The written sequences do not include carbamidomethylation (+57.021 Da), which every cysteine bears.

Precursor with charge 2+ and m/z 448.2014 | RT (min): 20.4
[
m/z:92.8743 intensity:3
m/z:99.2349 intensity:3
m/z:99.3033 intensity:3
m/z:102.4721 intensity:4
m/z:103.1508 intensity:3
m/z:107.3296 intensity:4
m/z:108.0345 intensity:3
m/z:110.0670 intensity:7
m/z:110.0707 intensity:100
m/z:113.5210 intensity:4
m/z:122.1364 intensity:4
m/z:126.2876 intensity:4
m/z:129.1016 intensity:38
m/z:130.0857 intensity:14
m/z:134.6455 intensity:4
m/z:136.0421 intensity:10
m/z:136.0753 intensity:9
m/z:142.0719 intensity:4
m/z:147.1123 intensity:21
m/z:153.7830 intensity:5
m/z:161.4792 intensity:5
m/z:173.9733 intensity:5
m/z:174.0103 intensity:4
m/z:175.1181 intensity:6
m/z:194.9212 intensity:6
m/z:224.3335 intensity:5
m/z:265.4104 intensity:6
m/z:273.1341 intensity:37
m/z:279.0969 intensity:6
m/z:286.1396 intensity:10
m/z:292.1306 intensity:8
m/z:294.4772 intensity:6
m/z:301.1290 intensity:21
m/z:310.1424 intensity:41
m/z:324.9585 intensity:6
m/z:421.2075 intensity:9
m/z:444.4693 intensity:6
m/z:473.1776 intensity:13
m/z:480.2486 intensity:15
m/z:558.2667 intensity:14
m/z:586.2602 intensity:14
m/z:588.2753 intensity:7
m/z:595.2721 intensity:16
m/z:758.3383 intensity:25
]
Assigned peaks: y1 = 147.1123; y2 = 310.1424; y4 = 480.2486; y5 = 595.2721; y6 = 758.3383; b2 = 301.1290; b4 = 473.1776; b5 = 586.2602; y1-H2O = 129.1016; y1-NH3 = 130.0857; y2-H2O = 292.1306; a2 = 273.1341; a5 = 558.2667; internal-YD = 279.0969; internal-DGL = 286.1396; imm(H) = 110.0707; imm(Y) = 136.0753
What it could be:
1. HYDGLM(diox)K [90%]
PTMs: dioxidation on M6 | Intensity explained: 74% | Bonds covered: 6 of 6 | From protein: Protein translocase subunit SecY (secY, A5FN01) | Residues: 433-439 | Order not shown by the fragments: none

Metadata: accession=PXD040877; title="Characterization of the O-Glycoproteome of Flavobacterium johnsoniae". The sample analysed here came from Flavobacterium johnsoniae UW101. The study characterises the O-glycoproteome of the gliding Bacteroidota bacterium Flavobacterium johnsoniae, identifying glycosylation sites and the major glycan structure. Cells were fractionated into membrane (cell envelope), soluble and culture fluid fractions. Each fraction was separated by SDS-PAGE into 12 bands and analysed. Experimental condition: strain: UW101; extract: SDS-PAGE gel bands, trypsin digest. Proteolytic enzyme: trypsin. The experiment used Orbitrap Fusion Lumos as its mass spectrometer.